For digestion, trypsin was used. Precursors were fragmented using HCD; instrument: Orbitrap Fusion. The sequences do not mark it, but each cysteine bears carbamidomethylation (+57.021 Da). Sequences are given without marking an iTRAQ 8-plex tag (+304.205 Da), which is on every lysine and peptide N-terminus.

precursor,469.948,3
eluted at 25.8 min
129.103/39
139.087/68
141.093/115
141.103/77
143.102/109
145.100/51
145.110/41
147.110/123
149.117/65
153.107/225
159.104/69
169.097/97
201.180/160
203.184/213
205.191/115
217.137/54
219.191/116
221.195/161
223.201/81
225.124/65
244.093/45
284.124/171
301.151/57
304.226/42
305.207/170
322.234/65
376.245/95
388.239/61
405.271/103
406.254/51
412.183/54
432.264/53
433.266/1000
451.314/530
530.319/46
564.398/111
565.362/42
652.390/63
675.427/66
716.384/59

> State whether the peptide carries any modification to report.
No modification to report.

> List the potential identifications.
QPADQLK (confidence 99%)

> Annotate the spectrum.
internal-PAD	284.124
intact tag	305.207
a1	405.271
b1	433.266
y1	451.314
b2	530.319
y2	564.398
y3-NH3	675.427
b4	716.384

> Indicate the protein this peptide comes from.
Nebulin isoform 3 (A0A481BBQ7), residues 3149 to 3155 (not unique: other genes encoding it, 43).

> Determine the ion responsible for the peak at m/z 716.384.
Peak at m/z 716.384, assigned b4: the first 4 residues (QPAD), charge 1+.

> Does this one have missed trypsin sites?
It has none.